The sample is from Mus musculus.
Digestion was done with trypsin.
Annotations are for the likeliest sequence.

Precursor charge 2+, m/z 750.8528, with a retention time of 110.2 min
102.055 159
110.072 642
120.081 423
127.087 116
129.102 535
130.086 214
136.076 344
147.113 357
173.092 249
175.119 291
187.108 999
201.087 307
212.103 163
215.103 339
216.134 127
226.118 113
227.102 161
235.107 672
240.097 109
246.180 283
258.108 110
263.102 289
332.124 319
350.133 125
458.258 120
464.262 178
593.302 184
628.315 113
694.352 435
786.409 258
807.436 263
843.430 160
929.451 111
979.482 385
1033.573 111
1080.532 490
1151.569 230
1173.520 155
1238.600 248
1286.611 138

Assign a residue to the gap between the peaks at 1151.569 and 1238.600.
The two peaks differ by 87.031; this matches serine (S), residue mass 87.032.

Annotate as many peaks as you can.
175.119 = y1 +R, 464.262 = y4 +FAA, 593.302 = y5 +E, 694.352 = y6 +T, 807.436 = y7 +L, 979.482 = y8 +D(+57.02), 1080.532 = y9 +T, 1151.569 = y10 +A, 1238.600 = y11 +S, 263.102 = b2 +DF, 350.133 = b3 +S, 332.124 = b3-H2O, 235.107 = a2, 173.092 = AT internal, 102.055 = immonium E, 120.081 = immonium F

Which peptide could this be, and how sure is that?
DFSATD(+57.02)LTEFAAR
Posterior probability: 0.90

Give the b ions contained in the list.
b2 and b3.

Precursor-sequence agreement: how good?
Error in ppm: +1.2 (calculated m/z 750.8519).

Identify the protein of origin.
3-ketoacyl-CoA thiolase, mitochondrial (Acaa2, Q8BWT1), residues 26 to 38.

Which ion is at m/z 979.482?
The peak at m/z 979.482 comes from y8, that is, the last 8 residues (DLTEFAAR), charge 1+.